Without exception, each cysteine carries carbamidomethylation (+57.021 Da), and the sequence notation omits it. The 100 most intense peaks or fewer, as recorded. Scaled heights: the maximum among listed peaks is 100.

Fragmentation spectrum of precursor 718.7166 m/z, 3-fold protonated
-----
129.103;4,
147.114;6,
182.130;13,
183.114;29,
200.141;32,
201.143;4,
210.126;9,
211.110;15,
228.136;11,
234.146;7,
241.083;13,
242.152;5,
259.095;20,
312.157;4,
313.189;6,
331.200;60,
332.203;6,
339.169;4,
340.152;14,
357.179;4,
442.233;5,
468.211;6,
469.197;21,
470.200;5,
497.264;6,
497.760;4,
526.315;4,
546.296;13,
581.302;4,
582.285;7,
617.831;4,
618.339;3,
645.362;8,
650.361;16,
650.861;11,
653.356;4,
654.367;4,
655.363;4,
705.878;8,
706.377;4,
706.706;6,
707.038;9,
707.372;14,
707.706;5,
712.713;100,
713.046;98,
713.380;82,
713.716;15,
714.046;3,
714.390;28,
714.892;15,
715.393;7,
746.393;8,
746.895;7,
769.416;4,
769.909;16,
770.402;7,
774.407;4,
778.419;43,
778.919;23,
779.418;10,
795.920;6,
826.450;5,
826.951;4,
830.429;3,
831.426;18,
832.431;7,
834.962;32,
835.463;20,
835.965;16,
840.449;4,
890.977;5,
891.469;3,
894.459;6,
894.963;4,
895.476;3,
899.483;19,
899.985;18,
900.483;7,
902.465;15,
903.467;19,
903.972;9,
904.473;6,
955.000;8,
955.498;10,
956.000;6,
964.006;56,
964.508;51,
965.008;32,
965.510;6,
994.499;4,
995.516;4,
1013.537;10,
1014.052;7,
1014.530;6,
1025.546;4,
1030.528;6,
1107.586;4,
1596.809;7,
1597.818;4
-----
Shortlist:
#1 QVEELQQRIQAGEVSQPSK [99%]
Formula: C90H152N28O33; Theoretical neutral mass: 2153.1077 Da; Error: +9.4 ppm; Measured neutral mass: 2153.128 Da
Labelled peaks: 129.103 is y_1-18 | 147.114 is y_1 | 200.141 is a_2 | 201.143 is a_2+i | 210.126 is b_2-18 | 211.110 is b_2-17 | 228.136 is b_2 | 234.146 is y_2 | 241.083 is internal EE-18 | 242.152 is internal LQ | 259.095 is internal EE | 313.189 is y_3-18 | 331.200 is y_3 | 332.203 is y_3+i | 339.169 is b_3-18 | 340.152 is b_3-17 | 357.179 is b_3 | 442.233 is y_4-17 | 468.211 is b_4-18 | 469.197 is b_4-17 | 470.200 is b_4-17+i | 497.264 is b_8-18(2+) | 497.760 is b_8-17(2+) | 526.315 is internal LQQR | 546.296 is y_5 | 581.302 is b_5-18 | 582.285 is b_5-17 | 617.831 is b_10-18(2+) | 618.339 is b_10-18(2+)+i | 645.362 is y_6 | 650.361 is y_12(2+) | 650.861 is y_12(2+)+i | 653.356 is b_11-18(2+) | 705.878 is y_13-17(2+) | 706.377 is y_13-17(2+)+i | 712.713 is precursor-18(3+) | 713.046 is precursor-18(3+)+i | 713.380 is precursor-18(3+)+2i | 713.716 is precursor-18(3+)+3i | 746.393 is b_13-18(2+) | 746.895 is b_13-18(2+)+i | 769.416 is y_14-18(2+) | 769.909 is y_14-17(2+) | 774.407 is y_7 | 778.419 is y_14(2+) | 778.919 is y_14(2+)+i | 779.418 is y_14(2+)+2i | 795.920 is b_14-18(2+) | 826.450 is y_15-17(2+) | 826.951 is y_15-17(2+)+i | 831.426 is y_8 | 832.431 is y_8+i | 834.962 is y_15(2+) | 835.463 is y_15(2+)+i | 835.965 is y_15(2+)+2i | 890.977 is y_16-17(2+) | 899.483 is y_16(2+) | 899.985 is y_16(2+)+i | 900.483 is y_16(2+)+2i | 902.465 is y_9 | 903.467 is b_16-18(2+) | 903.972 is b_16-18(2+)+i | 904.473 is b_16-18(2+)+2i | 955.000 is y_17-18(2+) | 955.498 is y_17-17(2+) | 956.000 is y_17-17(2+)+i | 964.006 is y_17(2+) | 964.508 is y_17(2+)+i | 965.008 is y_17(2+)+2i | 965.510 is y_17(2+)+3i | 994.499 is b_8-17 | 995.516 is b_18-18(2+) | 1013.537 is y_18(2+) | 1030.528 is y_10 | 1107.586 is b_9-17

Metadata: Sample species: Homo sapiens. The protease used was trypsin. The method of fragmentation was HCD.